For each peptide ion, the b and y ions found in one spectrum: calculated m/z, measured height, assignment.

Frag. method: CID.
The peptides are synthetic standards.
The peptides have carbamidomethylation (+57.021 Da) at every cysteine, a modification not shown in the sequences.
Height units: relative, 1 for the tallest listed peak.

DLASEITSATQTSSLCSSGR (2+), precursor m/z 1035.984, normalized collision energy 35
319.172|0.030 y3, 406.204|0.160 y4, 516.230|0.070 b5, 541.748|0.020 y10²⁺, 566.235|0.560 y5
629.314|0.180 b6, 679.319|0.260 y6, 721.831|0.020 y14²⁺, 730.362|0.220 b7, 766.351|0.540 y7
778.373|0.020 y15²⁺, 817.394|0.140 b8, 842.894|0.040 y16²⁺, 853.383|0.630 y8, 886.410|0.160 y17²⁺
888.431|0.290 b9, 921.929|0.050 y18²⁺, 954.431|0.860 y9, 978.471|0.020 y19²⁺, 989.479|0.280 b10
1082.490|0.460 y10, 1117.537|0.180 b11, 1183.537|1.000 y11, 1218.585|0.340 b12, 1254.574|0.440 y12
1305.617|0.110 b13, 1341.606|0.610 y13, 1392.649|0.050 b14, 1442.654|0.500 y14, 1505.733|0.130 b15
1555.738|0.130 y15, 1665.764|0.120 b16, 1684.781|0.020 y16, 1752.796|0.030 b17, 1771.813|0.010 y17
1839.828|0.040 b18, 1896.849|0.030 b19

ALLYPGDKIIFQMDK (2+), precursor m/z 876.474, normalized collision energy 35
262.140|0.020 y2, 298.213|0.110 b3, 393.180|0.070 y3, 461.276|0.040 b4, 511.789|0.010 y8²⁺
521.239|0.030 y4, 558.329|0.010 b5, 597.813|0.020 y10²⁺, 616.358|0.010 b11²⁺, 646.339|0.540 y11²⁺
668.307|0.160 y5, 680.387|0.010 b12²⁺, 727.871|0.430 y12²⁺, 730.377|0.030 b7, 745.907|0.040 b13²⁺
781.391|0.120 y6, 784.413|0.190 y13²⁺, 803.421|0.060 b14²⁺, 840.955|0.040 y14²⁺, 858.472|0.410 b8
894.475|0.060 y7, 971.556|0.050 b9, 1022.570|0.110 y8, 1084.640|0.100 b10, 1137.597|0.030 y9
1194.619|0.070 y10, 1231.708|0.050 b11, 1291.672|1.000 y11, 1359.767|0.040 b12, 1454.735|0.100 y12
1490.808|0.030 b13, 1567.819|0.020 y13, 1605.834|0.060 b14

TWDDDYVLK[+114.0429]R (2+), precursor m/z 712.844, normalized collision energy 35
288.134|0.320 b2, 396.740|0.010 y5²⁺, 403.161|0.110 b3, 417.257|0.390 y2, 511.767|0.030 y7²⁺
518.188|0.120 b4, 530.341|0.790 y3, 569.280|0.100 y8²⁺, 629.409|0.480 y4, 633.215|0.180 b5
662.320|0.200 y9²⁺, 792.473|0.370 y5, 796.278|0.100 b6, 895.347|0.130 b7, 907.500|0.230 y6
1008.431|0.070 b8, 1022.527|0.300 y7, 1137.553|1.000 y8, 1250.569|0.180 b9

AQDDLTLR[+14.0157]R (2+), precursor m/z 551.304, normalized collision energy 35
175.119|0.110 y1, 200.103|0.040 b2, 280.187|0.020 y4²⁺, 315.130|0.080 b3, 336.729|1.000 y5²⁺
345.236|0.010 y2, 394.243|0.920 y6²⁺, 430.157|0.070 b4, 451.756|0.150 y7²⁺, 458.320|0.020 y3
515.786|0.050 y8²⁺, 543.241|0.410 b5, 559.367|0.020 y4, 672.452|0.060 y5, 757.373|0.010 b7
787.478|0.010 y6, 902.505|0.010 y7, 927.489|0.150 b8

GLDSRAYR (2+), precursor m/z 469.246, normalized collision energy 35
171.113|0.010 b2, 175.119|0.040 y1, 326.680|1.000 y5²⁺, 338.182|0.010 y2, 384.193|0.050 y6²⁺
409.219|0.050 y3, 529.273|0.010 b5, 763.373|0.050 b7

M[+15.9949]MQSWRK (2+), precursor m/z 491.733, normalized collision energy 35
147.113|0.070 y1, 279.083|0.230 b2, 288.666|0.030 y4²⁺, 303.214|0.140 y2, 352.696|0.170 y5²⁺
407.142|0.260 b3, 418.681|0.320 b6²⁺, 576.325|0.700 y4, 680.253|0.030 b5, 704.384|1.000 y5
835.424|0.140 y6, 836.354|0.310 b6

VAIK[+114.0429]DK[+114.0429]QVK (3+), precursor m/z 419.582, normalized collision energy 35
147.113|0.020 y1, 171.113|0.080 b2, 246.181|0.020 y2, 284.197|0.010 b3, 308.692|0.020 y4²⁺
366.206|0.030 y5²⁺, 374.240|0.020 y3, 487.275|0.160 y6²⁺, 506.283|0.030 b7²⁺, 526.335|0.020 b4
543.817|1.000 y7²⁺, 555.817|0.040 b8²⁺, 579.336|0.360 y8²⁺, 616.378|0.010 y4, 641.362|0.010 b5
731.405|0.020 y5

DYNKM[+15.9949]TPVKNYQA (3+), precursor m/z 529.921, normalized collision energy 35
279.098|0.020 b2, 385.163|0.080 b6²⁺, 410.222|0.050 y7²⁺, 433.689|0.010 b7²⁺, 460.745|0.020 y8²⁺
483.223|0.050 b8²⁺, 521.235|0.060 b4, 547.271|0.010 b9²⁺, 604.292|0.060 b10²⁺, 623.315|0.020 y5
655.332|0.040 y11²⁺, 668.271|0.030 b5, 685.824|0.170 b11²⁺, 749.853|1.000 b12²⁺, 769.319|0.050 b6
819.436|0.020 y7

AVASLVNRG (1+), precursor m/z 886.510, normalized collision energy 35
329.182|0.180 b4, 346.183|0.030 y3, 442.266|0.260 b5, 445.252|0.120 y4, 541.334|0.280 b6
558.336|0.110 y5, 645.368|0.170 y6, 655.377|0.070 b7, 716.405|0.100 y7, 811.478|1.000 b8
815.473|0.060 y8

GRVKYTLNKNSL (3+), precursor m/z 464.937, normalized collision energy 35
157.103|0.043 b3²⁺, 214.130|0.106 b2, 219.134|0.213 y2, 221.150|0.043 b4²⁺, 231.140|0.021 y4²⁺
302.682|0.340 b5²⁺, 313.198|0.106 b3, 333.177|0.064 y3, 344.703|0.383 y6²⁺, 353.206|0.319 b6²⁺
409.748|0.681 b7²⁺, 441.293|0.830 b4, 476.759|0.064 y8²⁺, 530.817|0.660 b9²⁺, 540.806|0.106 y9²⁺
575.315|1.000 y5, 587.838|0.404 b10²⁺, 590.340|0.085 y10²⁺, 604.357|0.362 b5, 631.354|0.596 b11²⁺
688.399|0.532 y6, 705.404|0.064 b6, 789.446|0.191 y7, 818.488|0.043 b7, 932.531|0.043 b8
952.510|0.043 y8

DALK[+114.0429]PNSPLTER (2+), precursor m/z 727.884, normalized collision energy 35
300.155|0.050 b3, 405.209|0.010 y3, 525.783|0.010 b9²⁺, 542.293|0.250 b4, 578.309|0.220 y9²⁺
615.346|0.040 y5, 634.852|0.070 y10²⁺, 670.370|0.110 y11²⁺, 702.378|0.020 y6, 816.421|0.020 y7
840.421|0.020 b7, 913.474|1.000 y8, 1155.612|0.020 y9

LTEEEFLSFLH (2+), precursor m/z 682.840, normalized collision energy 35
215.139|0.060 b2, 269.161|0.060 y2, 344.182|0.020 b3, 382.211|0.010 y6²⁺, 416.229|0.400 y3
446.732|0.020 y7²⁺, 473.224|0.100 b4, 503.261|1.000 y4, 511.253|0.080 y8²⁺, 575.774|0.160 y9²⁺
602.267|0.250 b5, 616.345|0.460 y5, 626.298|0.330 y10²⁺, 749.335|0.160 b6, 763.414|0.390 y6
862.419|0.410 b7, 892.456|0.340 y7, 949.451|0.190 b8, 1021.499|0.260 y8, 1096.520|0.040 b9
1150.542|0.450 y9, 1209.604|0.030 b10, 1251.589|0.060 y10